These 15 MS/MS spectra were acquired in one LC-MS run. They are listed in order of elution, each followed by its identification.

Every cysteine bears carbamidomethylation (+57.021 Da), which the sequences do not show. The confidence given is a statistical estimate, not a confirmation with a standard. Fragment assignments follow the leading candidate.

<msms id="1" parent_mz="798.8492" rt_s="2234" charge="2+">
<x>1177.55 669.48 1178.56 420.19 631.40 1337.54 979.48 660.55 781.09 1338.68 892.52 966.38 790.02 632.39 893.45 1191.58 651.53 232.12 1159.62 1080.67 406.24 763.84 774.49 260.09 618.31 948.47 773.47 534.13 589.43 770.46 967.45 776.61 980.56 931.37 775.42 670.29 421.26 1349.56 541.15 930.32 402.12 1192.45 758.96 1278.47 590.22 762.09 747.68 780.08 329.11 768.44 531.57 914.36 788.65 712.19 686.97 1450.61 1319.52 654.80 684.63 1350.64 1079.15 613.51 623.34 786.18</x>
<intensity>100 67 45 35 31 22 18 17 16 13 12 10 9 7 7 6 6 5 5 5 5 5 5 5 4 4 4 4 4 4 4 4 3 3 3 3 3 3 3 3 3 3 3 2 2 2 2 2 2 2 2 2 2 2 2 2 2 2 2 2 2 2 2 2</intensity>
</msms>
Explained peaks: 232.12 -> a2, 260.09 -> b2, 402.12 -> b3-H2O, 406.24 -> y4, 420.19 -> b3, 421.26 -> b3 iso1, 589.43 -> y12²⁺, 618.31 -> b5, 631.40 -> y7, 632.39 -> y7 iso1, 660.55 -> y13-H2O²⁺, 669.48 -> y13²⁺, 773.47 -> y8-H2O, 790.02 -> p-H2O²⁺, 892.52 -> y9, 893.45 -> y9 iso1, 948.47 -> b8-H2O, 966.38 -> b8, 967.45 -> b8 iso1, 979.48 -> y10, 980.56 -> y10 iso1, 1080.67 -> y11, 1159.62 -> y12-H2O, 1177.55 -> y12, 1178.56 -> y12 iso1, 1191.58 -> b11, 1192.45 -> b11 iso1, 1278.47 -> b12, 1337.54 -> y13, 1338.68 -> y13 iso1, 1349.56 -> b13, 1350.64 -> b13 iso1, 1450.61 -> b14
Interpretation: CVCPTSTCPGASATK [firm, 99%]

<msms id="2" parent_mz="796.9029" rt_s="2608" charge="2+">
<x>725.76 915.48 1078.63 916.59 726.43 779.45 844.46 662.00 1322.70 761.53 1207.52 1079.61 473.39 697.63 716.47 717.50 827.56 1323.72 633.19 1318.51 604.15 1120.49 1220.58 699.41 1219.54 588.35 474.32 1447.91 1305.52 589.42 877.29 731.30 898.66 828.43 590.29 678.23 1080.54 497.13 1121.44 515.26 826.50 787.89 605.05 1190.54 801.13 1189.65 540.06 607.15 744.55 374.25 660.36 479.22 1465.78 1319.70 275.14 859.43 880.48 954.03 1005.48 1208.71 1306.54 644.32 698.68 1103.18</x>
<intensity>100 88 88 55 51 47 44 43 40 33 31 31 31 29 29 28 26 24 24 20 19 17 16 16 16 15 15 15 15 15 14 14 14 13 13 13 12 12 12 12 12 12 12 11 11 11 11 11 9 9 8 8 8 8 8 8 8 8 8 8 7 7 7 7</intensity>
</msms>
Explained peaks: 275.14 -> y2, 374.25 -> y3, 473.39 -> y4, 497.13 -> b6-H2O, 515.26 -> b6, 540.06 -> y9²⁺, 588.35 -> y5, 660.36 -> b7-H2O, 662.00 -> y11²⁺, 678.23 -> b7, 697.63 -> y12²⁺, 699.41 -> y6-NH3, 716.47 -> y6, 725.76 -> y13²⁺, 731.30 -> b8-H2O, 761.53 -> y14²⁺, 787.89 -> p-H2O²⁺, 826.50 -> y7-H2O, 827.56 -> y7-NH3, 828.43 -> y7-NH3 iso1, 844.46 -> y7, 859.43 -> b9-H2O, 877.29 -> b9, 915.48 -> y8, 916.59 -> y8 iso1, 1005.48 -> b10, 1078.63 -> y9, 1079.61 -> y9 iso1, 1120.49 -> b11, 1121.44 -> b11 iso1, 1189.65 -> y10-H2O, 1207.52 -> y10, 1208.71 -> y10 iso1, 1219.54 -> b12, 1318.51 -> b13, 1319.70 -> b13 iso1, 1322.70 -> y11, 1323.72 -> y11 iso1
Interpretation: AAGADEYAQQDVVKK [firm, 99%]

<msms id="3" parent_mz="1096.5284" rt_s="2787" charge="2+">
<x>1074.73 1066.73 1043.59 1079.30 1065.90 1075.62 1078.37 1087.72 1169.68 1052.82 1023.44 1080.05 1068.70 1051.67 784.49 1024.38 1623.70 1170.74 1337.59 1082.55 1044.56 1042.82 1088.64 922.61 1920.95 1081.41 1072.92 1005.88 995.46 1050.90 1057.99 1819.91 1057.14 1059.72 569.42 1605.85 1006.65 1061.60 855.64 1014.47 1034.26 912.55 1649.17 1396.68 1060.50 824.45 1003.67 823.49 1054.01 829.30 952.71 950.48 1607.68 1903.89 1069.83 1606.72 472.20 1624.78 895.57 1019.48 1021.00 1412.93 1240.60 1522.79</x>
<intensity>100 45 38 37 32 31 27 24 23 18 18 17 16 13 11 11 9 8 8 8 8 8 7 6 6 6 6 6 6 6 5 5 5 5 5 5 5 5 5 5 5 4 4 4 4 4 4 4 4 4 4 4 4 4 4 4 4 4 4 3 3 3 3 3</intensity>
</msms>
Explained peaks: 472.20 -> y4, 569.42 -> y5, 784.49 -> y8, 855.64 -> y9, 995.46 -> a9, 1023.44 -> b9, 1024.38 -> b9 iso1, 1082.55 -> y11, 1087.72 -> p-H2O²⁺, 1169.68 -> y12, 1170.74 -> y12 iso1, 1337.59 -> b12, 1522.79 -> b15, 1605.85 -> b16-H2O, 1623.70 -> b16, 1624.78 -> b16 iso1, 1819.91 -> b18, 1903.89 -> b19-NH3, 1920.95 -> b19
Interpretation: RTSSTCSNESLNAGGTPVTPR [firm, 99%]

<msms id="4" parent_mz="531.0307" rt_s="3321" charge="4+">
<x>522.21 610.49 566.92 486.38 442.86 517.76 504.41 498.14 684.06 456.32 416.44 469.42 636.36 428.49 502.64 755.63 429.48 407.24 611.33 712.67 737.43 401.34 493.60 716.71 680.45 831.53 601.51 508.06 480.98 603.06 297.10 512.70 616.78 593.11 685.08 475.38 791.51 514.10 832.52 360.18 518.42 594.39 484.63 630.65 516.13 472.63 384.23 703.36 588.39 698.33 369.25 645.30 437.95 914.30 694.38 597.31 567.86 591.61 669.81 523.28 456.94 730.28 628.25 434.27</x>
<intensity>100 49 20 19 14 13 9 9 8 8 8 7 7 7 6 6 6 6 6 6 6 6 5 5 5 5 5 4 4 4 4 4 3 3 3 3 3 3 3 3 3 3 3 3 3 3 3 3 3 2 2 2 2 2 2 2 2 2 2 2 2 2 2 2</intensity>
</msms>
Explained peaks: 442.86 -> b10-H2O²⁺, 486.38 -> b11-H2O²⁺, 504.41 -> y14³⁺, 517.76 -> y4, 522.21 -> b12-H2O²⁺ or y15-H2O³⁺, 566.92 -> y10²⁺, 610.49 -> y11²⁺, 684.06 -> y12²⁺, 716.71 -> y6, 755.63 -> b9
Interpretation: GGTVKPASGFSATEDAQTLRK [firm, 99%]

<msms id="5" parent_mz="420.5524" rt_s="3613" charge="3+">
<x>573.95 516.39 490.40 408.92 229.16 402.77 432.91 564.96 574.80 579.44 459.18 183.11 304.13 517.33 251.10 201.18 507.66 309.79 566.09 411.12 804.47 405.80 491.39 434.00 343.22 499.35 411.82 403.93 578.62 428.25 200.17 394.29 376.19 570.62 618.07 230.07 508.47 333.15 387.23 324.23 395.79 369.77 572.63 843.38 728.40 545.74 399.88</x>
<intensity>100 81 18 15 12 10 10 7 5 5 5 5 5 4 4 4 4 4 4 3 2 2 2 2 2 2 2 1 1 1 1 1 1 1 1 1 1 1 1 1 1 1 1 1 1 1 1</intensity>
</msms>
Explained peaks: 201.18 -> a2, 229.16 -> b2, 304.13 -> y2, 309.79 -> y5²⁺, 402.77 -> y6²⁺, 459.18 -> y7²⁺, 516.39 -> y8²⁺, 564.96 -> y9-H2O²⁺, 573.95 -> y9²⁺, 804.47 -> y6
Interpretation: LDNIWGKEER [firm, 99%]

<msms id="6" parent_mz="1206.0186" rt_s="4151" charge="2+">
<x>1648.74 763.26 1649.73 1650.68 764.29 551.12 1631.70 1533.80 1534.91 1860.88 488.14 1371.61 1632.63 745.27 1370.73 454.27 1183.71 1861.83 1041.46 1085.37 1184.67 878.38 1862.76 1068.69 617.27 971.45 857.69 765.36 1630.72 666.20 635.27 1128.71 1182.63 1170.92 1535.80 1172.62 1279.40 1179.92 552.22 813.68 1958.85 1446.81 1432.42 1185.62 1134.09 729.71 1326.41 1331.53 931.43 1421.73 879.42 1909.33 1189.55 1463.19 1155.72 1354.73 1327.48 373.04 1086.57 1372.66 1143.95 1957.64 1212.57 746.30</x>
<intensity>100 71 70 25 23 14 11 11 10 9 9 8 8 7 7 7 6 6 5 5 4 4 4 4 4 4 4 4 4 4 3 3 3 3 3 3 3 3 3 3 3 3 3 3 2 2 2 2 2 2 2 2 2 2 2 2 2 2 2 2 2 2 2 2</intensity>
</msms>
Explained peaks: 454.27 -> b4, 551.12 -> y4, 552.22 -> y4 iso1, 666.20 -> y5, 745.27 -> y6-H2O, 763.26 -> y6, 764.29 -> y6 iso1, 878.38 -> y7, 879.42 -> y7 iso1, 971.45 -> b9, 1041.46 -> y8, 1172.62 -> a11, 1182.63 -> b11-H2O, 1326.41 -> y11, 1327.48 -> y11 iso1, 1370.73 -> b13, 1533.80 -> b14, 1534.91 -> b14 iso1, 1630.72 -> b15-H2O, 1631.70 -> b15-NH3, 1632.63 -> b15-NH3 iso1, 1648.74 -> b15, 1649.73 -> b15 iso1, 1860.88 -> b17, 1861.83 -> b17 iso1
Interpretation: ARPEGAFQNNDGLYDPDCDEK [firm, 99%]

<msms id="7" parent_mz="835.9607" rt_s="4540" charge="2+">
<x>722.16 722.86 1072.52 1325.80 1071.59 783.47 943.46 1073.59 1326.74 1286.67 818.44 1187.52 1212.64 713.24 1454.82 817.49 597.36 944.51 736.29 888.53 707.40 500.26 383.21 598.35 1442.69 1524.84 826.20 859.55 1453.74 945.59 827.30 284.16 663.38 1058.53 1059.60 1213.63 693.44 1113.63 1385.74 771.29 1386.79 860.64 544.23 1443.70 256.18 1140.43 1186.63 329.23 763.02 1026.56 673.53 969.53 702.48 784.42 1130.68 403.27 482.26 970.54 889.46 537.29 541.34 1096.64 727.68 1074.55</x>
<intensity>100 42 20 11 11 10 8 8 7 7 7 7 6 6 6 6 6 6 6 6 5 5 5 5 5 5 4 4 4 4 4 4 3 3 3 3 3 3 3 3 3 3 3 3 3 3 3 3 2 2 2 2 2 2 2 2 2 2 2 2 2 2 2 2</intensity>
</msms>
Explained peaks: 329.23 -> y3-NH3, 702.48 -> y7, 783.47 -> b7, 784.42 -> b7 iso1, 888.53 -> y9, 889.46 -> y9 iso1, 969.53 -> b9, 1026.56 -> b10, 1096.64 -> b11-NH3, 1130.68 -> y11, 1212.64 -> b12, 1213.63 -> b12 iso1, 1286.67 -> y12, 1325.80 -> b13, 1326.74 -> b13 iso1, 1524.84 -> b15
Interpretation: AEALRIEGEGSVLQAK [firm, 99%]

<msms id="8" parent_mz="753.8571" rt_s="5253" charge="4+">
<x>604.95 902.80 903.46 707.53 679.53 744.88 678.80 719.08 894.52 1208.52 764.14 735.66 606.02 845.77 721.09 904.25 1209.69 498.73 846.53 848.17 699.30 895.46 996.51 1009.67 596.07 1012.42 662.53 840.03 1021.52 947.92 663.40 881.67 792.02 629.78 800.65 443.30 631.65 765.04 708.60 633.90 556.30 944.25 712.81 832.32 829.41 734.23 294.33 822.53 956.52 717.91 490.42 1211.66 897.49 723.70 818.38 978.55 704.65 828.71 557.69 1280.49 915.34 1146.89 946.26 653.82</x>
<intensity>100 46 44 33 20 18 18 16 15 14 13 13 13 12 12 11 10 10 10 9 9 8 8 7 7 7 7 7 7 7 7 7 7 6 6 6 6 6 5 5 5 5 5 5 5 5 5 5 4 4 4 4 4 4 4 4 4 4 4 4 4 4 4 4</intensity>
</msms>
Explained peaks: 294.33 -> y2, 443.30 -> b8²⁺, 498.73 -> y8²⁺, 604.95 -> y10²⁺, 678.80 -> b12²⁺, 707.53 -> b13²⁺, 764.14 -> b14²⁺, 818.38 -> y7-H2O, 845.77 -> b15²⁺, 902.80 -> b16²⁺, 1208.52 -> y10, 1209.69 -> y10 iso1
Interpretation: RARPEGAFQNNDGLYDPDCDEKGLFK [good, 90%]

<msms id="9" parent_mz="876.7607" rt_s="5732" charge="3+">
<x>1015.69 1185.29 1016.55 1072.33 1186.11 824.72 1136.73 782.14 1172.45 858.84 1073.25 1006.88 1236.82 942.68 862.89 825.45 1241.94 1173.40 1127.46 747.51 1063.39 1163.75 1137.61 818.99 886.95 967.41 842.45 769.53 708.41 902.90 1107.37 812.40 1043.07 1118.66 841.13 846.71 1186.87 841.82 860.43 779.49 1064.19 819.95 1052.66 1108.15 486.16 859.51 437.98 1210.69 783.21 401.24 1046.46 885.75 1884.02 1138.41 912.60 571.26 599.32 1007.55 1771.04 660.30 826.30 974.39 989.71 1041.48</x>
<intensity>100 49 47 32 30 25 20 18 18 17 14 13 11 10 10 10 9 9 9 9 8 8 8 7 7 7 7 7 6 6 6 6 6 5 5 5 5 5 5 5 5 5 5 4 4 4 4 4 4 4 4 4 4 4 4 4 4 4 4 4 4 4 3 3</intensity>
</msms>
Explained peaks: 437.98 -> y7²⁺, 571.26 -> a6, 599.32 -> b6, 769.53 -> y6-H2O, 782.14 -> y20³⁺, 824.72 -> y21³⁺, 825.45 -> b8, 826.30 -> b8 iso1, 912.60 -> b17-H2O²⁺, 1006.88 -> y17-H2O²⁺ or y17-NH3²⁺, 1015.69 -> y17²⁺, 1052.66 -> b10, 1063.39 -> b19²⁺ or y18-H2O²⁺, 1072.33 -> y18²⁺, 1127.46 -> b20²⁺ or y19-H2O²⁺, 1136.73 -> y19²⁺, 1172.45 -> y20²⁺, 1185.29 -> b21²⁺, 1236.82 -> y21²⁺, 1241.94 -> b22²⁺
Interpretation: GVEAEIPEKVEEAEEDSQRQDLK [firm, 99%]

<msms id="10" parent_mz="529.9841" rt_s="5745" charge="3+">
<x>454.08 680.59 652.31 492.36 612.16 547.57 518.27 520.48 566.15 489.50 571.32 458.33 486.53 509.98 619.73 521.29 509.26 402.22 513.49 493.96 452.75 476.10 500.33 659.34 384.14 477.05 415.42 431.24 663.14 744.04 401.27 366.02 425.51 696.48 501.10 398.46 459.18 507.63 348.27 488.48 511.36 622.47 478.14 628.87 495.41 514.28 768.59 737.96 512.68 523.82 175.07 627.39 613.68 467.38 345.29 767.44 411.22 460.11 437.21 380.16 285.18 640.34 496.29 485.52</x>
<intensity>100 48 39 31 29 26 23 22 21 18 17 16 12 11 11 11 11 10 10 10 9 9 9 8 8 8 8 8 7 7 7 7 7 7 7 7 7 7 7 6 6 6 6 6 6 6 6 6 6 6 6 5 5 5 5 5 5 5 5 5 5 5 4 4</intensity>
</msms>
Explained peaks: 175.07 -> y1, 345.29 -> y3, 454.08 -> y12³⁺, 458.33 -> y4, 492.36 -> y13³⁺, 500.33 -> b9-H2O²⁺, 509.26 -> b9²⁺, 547.57 -> y10²⁺, 566.15 -> b10²⁺, 571.32 -> y5, 612.16 -> y11²⁺, 652.31 -> y6-H2O, 680.59 -> y12²⁺, 737.96 -> y13²⁺, 767.44 -> y7
Interpretation: IDHEGRLPVLLLGR [firm, 99%]

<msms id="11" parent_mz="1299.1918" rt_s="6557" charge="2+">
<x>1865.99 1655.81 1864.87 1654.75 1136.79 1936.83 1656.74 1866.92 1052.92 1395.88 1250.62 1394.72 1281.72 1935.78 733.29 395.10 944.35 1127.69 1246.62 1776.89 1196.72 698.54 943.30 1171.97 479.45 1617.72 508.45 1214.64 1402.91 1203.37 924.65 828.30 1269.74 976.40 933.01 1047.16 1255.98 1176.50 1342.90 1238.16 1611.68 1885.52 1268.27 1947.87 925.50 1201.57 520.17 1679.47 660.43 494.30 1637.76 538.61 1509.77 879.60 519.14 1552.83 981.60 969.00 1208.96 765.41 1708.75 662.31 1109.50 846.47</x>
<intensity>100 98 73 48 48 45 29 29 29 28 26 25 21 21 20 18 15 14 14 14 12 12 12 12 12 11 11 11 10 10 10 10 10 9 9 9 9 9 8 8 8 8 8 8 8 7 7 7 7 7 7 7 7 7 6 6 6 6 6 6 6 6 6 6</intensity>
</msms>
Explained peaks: 395.10 -> a4, 494.30 -> b5, 662.31 -> b7, 733.29 -> b8, 765.41 -> y7, 828.30 -> y16²⁺, 933.01 -> y18²⁺, 943.30 -> b10, 1052.92 -> y21²⁺, 1109.50 -> y11, 1127.69 -> y23-H2O²⁺, 1136.79 -> y23²⁺, 1196.72 -> y12, 1203.37 -> b12, 1394.72 -> y14, 1617.72 -> b16, 1637.76 -> y16-NH3, 1654.75 -> y16, 1864.87 -> y18, 1865.99 -> y18 iso1, 1935.78 -> y19
Interpretation: VPEPAPAAPLPYPTSEASGPPSVLPR [good, 90%]

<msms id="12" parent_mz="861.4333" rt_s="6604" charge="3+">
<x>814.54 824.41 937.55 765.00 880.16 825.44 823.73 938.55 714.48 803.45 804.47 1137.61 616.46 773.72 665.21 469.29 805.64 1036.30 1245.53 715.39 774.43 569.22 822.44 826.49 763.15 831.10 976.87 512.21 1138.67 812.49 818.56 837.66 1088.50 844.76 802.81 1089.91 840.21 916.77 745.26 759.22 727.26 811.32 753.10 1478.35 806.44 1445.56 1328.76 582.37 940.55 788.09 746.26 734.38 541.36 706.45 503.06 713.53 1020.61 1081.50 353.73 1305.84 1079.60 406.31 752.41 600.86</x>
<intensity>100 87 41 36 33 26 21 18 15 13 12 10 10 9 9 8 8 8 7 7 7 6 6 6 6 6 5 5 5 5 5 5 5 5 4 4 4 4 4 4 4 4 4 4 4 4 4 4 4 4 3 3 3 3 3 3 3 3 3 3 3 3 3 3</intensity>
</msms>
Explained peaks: 469.29 -> y9²⁺, 512.21 -> y4, 569.22 -> y5, 714.48 -> b15-H2O²⁺, 727.26 -> y7, 765.00 -> b16-H2O²⁺, 773.72 -> b16²⁺, 811.32 -> b9, 814.54 -> b17-H2O²⁺, 823.73 -> b17²⁺, 824.41 -> y8, 825.44 -> y8 iso1, 880.16 -> b18²⁺, 937.55 -> y9, 938.55 -> y9 iso1, 940.55 -> b10, 1079.60 -> b23²⁺, 1081.50 -> b12-NH3, 1137.61 -> y11, 1138.67 -> y11 iso1, 1245.53 -> b13, 1445.56 -> b15
Interpretation: VVGGSGPEQEASFTVTVLPSAGSSYR [good, 90%]

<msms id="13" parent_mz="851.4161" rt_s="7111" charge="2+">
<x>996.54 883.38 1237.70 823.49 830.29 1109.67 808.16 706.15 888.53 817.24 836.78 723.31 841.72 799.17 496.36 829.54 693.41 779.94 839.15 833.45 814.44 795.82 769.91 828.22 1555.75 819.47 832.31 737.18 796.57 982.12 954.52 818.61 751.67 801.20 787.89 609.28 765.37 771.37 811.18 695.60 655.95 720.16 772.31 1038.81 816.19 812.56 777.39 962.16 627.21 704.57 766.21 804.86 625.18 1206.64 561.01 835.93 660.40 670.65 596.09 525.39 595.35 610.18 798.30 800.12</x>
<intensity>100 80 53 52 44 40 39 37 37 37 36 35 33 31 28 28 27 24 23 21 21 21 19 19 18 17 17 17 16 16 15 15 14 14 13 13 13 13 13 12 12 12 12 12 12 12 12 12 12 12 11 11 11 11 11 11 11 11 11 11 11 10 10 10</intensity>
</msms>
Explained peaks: 496.36 -> y4, 609.28 -> y5, 706.15 -> b6, 723.31 -> y6, 769.91 -> y13²⁺, 819.47 -> b7, 883.38 -> y7, 996.54 -> y8, 1109.67 -> y9, 1206.64 -> b10, 1237.70 -> y10, 1555.75 -> b13
Interpretation: YSDVQILCNLYGEK [firm, 99%]

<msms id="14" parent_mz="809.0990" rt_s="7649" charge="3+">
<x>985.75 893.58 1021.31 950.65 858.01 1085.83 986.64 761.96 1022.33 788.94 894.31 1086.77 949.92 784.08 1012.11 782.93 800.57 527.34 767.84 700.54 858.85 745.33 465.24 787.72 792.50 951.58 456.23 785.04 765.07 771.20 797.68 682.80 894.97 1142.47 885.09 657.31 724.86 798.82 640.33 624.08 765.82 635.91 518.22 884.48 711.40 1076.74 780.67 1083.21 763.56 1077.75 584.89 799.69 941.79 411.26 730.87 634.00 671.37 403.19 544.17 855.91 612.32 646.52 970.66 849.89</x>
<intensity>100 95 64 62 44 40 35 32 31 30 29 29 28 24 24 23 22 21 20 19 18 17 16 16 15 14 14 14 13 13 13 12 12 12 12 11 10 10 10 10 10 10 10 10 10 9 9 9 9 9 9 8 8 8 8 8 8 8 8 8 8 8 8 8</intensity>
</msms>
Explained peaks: 403.19 -> y4, 456.23 -> b5, 518.22 -> y5, 527.34 -> b6, 612.32 -> a7, 640.33 -> b7, 646.52 -> y6, 700.54 -> y13²⁺, 711.40 -> b8, 745.33 -> y7, 761.96 -> y22³⁺, 765.07 -> y14²⁺, 800.57 -> y15²⁺, 858.01 -> y16²⁺, 893.58 -> y17²⁺, 949.92 -> y18²⁺, 985.75 -> y19²⁺, 1012.11 -> b20²⁺ or y20-H2O²⁺, 1021.31 -> y20²⁺, 1085.83 -> y21²⁺, 1142.47 -> y22²⁺
Interpretation: AALEAAIADAEQRGELAVKDANAK [firm, 99%]

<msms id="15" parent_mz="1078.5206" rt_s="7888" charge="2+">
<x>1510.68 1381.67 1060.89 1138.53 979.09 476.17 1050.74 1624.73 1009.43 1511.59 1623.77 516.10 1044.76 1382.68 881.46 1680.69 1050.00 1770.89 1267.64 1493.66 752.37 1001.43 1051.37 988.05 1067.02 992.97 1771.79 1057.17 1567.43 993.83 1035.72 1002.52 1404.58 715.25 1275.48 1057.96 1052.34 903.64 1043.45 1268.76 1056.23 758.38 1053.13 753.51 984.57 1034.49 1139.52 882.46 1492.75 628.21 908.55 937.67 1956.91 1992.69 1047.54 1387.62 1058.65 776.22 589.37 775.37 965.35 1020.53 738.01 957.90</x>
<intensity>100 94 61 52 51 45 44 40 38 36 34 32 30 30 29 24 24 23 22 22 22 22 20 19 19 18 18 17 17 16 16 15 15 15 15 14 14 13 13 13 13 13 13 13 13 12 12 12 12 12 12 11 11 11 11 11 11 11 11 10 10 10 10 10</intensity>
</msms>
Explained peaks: 476.17 -> y4, 589.37 -> y5, 752.37 -> y6, 753.51 -> y6 iso1, 758.38 -> b6-NH3, 775.37 -> b6, 881.46 -> y7, 882.46 -> y7 iso1, 979.09 -> y15²⁺, 1001.43 -> b8-NH3, 1002.52 -> b8-NH3 iso1, 1009.43 -> y8, 1138.53 -> y9, 1139.52 -> y9 iso1, 1267.64 -> y10, 1268.76 -> y10 iso1, 1275.48 -> b10, 1381.67 -> y11, 1382.68 -> y11 iso1, 1387.62 -> b11-NH3, 1404.58 -> b11, 1492.75 -> y12-H2O, 1493.66 -> y12-NH3, 1510.68 -> y12, 1511.59 -> y12 iso1, 1623.77 -> y13, 1624.73 -> y13 iso1, 1680.69 -> b13, 1770.89 -> y14, 1771.79 -> y14 iso1, 1956.91 -> y15
Interpretation: QAWFIENEEQEYIETVK [firm, 99%]

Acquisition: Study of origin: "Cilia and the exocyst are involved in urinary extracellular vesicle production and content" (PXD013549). The biological source of the sample is Canis lupus familiaris. Conditions of this sample: strain: MDCK; material: extracellular vesicles from conditioned medium; medium: MEM with 5% exosome-depleted FBS; extract: ultracentrifugation pellet, tryptic digest. The digest was prepared with trypsin. Which instrument? LTQ Orbitrap Elite. Expect fragment mass errors of up to 0.5 m/z.